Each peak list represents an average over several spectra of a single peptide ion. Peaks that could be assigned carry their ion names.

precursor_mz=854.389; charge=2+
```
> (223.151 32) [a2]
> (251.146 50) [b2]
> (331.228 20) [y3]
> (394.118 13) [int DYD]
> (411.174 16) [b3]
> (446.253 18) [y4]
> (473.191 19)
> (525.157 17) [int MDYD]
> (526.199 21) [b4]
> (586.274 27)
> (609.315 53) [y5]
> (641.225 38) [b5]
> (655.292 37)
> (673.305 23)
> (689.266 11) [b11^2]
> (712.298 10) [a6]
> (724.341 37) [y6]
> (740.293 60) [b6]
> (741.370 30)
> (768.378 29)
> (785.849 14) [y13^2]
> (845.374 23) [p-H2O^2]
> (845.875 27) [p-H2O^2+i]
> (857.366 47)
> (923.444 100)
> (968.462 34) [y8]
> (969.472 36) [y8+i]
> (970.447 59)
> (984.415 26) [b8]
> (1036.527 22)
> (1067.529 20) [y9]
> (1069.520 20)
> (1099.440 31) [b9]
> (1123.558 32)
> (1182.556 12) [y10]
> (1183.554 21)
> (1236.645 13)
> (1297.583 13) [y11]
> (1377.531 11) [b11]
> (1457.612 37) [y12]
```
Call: HIC(+57.02)DDVLMDYDALK - 99%
PTMs: carbamidomethylation on C3
Elemental formula: C73H114N18O25S2
Calculated mass: 1706.7644 Da

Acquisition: Derived from Zea mays. Fragmented by CID.